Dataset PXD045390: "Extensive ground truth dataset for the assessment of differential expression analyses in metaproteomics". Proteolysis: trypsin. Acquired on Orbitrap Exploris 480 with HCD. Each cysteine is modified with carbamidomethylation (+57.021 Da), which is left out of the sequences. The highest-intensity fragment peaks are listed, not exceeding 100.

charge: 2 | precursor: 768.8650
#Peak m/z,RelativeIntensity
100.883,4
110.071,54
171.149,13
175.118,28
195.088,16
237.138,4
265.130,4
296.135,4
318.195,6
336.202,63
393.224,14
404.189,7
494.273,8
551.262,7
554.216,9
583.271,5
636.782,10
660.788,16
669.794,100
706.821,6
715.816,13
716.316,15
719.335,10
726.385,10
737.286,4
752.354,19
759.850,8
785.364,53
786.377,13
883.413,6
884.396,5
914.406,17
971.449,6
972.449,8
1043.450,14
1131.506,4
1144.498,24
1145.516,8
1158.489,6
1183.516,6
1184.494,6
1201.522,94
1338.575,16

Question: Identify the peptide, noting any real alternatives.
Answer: VVHGTEEPHFNDR
How sure: 0.99

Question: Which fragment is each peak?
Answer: 175.118: y1; 404.189: y3; 551.262: y4; 785.364: y6; 914.406: y7; 1043.450: y8; 1144.498: y9; 1201.522: y10; 1338.575: y11; 669.794: y11^2; 719.335: y12^2; 336.202: b3; 393.224: b4; 494.273: b5; 752.354: b7; 1183.516: y10-H2O; 1184.494: y10-NH3; 660.788: y11-H2O^2; 318.195: b3-H2O; 171.149: a2; 759.850: parent-H2O^2; 195.088: internal HG; 296.135: internal HGT; 110.071: immonium H